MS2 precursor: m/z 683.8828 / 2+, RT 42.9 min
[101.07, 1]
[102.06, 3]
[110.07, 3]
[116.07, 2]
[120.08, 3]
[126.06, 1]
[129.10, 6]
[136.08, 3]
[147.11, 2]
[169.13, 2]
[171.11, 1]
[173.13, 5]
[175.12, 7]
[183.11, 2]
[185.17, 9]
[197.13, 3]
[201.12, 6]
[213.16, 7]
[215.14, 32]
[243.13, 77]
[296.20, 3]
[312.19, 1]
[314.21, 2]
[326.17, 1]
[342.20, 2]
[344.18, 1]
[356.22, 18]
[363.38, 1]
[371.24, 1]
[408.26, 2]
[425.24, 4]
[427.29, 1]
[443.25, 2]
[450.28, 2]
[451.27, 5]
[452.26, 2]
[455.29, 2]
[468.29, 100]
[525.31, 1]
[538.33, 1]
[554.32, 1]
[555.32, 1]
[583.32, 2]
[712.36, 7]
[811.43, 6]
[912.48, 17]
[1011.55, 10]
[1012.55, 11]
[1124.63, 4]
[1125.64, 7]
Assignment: IEIVTVEDPPVR
Confidence: confident, 99%
PTMs: none | Theoretical neutral mass: 1365.7504 Da | Precursor mass error: +0.5 ppm | Explained intensity: 89% | Neutral mass: 1365.751 Da
Interpreted peaks:
[101.07, 1] ?
[102.06, 3] imm E
[110.07, 3] ?
[116.07, 2] ?
[120.08, 3] ?
[126.06, 1] ?
[129.10, 6] ?
[136.08, 3] ?
[147.11, 2] ?
[169.13, 2] int. PV-CO
[171.11, 1] ?
[173.13, 5] int. VT-CO
[175.12, 7] y1
[183.11, 2] int. VT-H2O
[185.17, 9] int. IV-CO
[197.13, 3] int. PV
[201.12, 6] int. VT
[213.16, 7] int. IV
[215.14, 32] a2
[243.13, 77] b2
[296.20, 3] int. IVT-H2O
[312.19, 1] ?
[314.21, 2] int. IVT
[326.17, 1] ?
[342.20, 2] int. EIV
[344.18, 1] ?
[356.22, 18] b3
[363.38, 1] ?
[371.24, 1] y3
[408.26, 2] ?
[425.24, 4] ?
[427.29, 1] a4
[443.25, 2] int. EIVT
[450.28, 2] y4-H2O
[451.27, 5] y4-NH3
[452.26, 2] ?
[455.29, 2] b4
[468.29, 100] y4
[525.31, 1] ?
[538.33, 1] b5-H2O
[554.32, 1] ?
[555.32, 1] ?
[583.32, 2] y5
[712.36, 7] y6
[811.43, 6] y7
[912.48, 17] y8
[1011.55, 10] y9
[1012.55, 11] y9 isotope
[1124.63, 4] y10
[1125.64, 7] ?

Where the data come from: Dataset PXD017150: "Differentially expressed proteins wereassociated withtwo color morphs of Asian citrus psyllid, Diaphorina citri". This sample is of Diaphorina citri origin. Cleavage enzyme: trypsin. Spectra were acquired on Q Exactive.